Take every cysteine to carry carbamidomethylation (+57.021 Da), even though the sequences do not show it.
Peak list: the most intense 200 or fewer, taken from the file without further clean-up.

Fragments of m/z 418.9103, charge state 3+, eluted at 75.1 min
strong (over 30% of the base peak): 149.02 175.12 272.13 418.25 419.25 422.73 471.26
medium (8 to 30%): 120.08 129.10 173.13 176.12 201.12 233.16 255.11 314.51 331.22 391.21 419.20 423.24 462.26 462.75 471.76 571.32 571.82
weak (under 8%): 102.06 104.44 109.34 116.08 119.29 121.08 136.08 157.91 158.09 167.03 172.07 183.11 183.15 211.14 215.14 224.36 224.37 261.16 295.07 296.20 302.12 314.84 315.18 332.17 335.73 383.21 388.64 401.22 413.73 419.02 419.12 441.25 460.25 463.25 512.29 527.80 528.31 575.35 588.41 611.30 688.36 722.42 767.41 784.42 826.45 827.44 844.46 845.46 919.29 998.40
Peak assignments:
- y1+ +R, 175.12
- y2+ +R, 331.22
- y7+, 844.46
- y7++, 422.73
- y8++ +P, 471.26
- y8+++, 314.51
- y9++ +L, 527.80
- y10++ +S, 571.32
- b2+ +LS, 201.12
- y1-NH3+, 158.09
- y7-H2O+, 826.45
- y7-H2O++, 413.73
- y8-H2O++, 462.26
- y8-NH3++, 462.75
- b2-H2O+, 183.11
- b3-H2O+, 296.20
- a2+, 173.13
- internal LP-CO, 183.15
- internal LP, 211.14
- internal LT, 215.14
- internal DR, 272.13
- internal PPLTSD, 611.30
- y1+ isotope, 176.12
- y8+++ isotope, 314.84
- y8+++ 2nd isotope, 315.18
- y7++ isotope, 423.24
- y8-NH3++ isotope, 463.25
- y8++ isotope, 471.76
- y9++ isotope, 528.31
- y10++ isotope, 571.82
- y7+ isotope, 845.46
Candidate peptides:
#1 LSLPPLTSDRR [99%]
Calculated mass: 1253.7092 Da | Precursor mass error: -0.1 ppm | Intensity explained: 51% | Backbone bonds with an ion: 6 of 10 | Neutral mass: 1253.709 Da | Order not shown by the fragments: P5-D9

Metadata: The study asks how loss of mitochondrial tRNA and ribosomal protein genes has reshaped the mitochondrial translation machinery, by comparing proteomes of purified mitochondria, purified chloroplasts and total leaf tissue across flowering plants with different mitochondrial gene content. Two biological replicates were taken per species and sample type. This subset holds the Arabidopsis thaliana purified chloroplast replicates. Conditions of this sample: organism: Arabidopsis thaliana; strain: Col-0; material: purified chloroplasts from rosette leaves; time: about 9 weeks after sowing; medium: potting mix, short day (10 h light); extract: PreOmics iST lysis, S-trap tryptic digest. Cleavage enzyme: trypsin. Instrument: Q Exactive HF; fragmentation: HCD.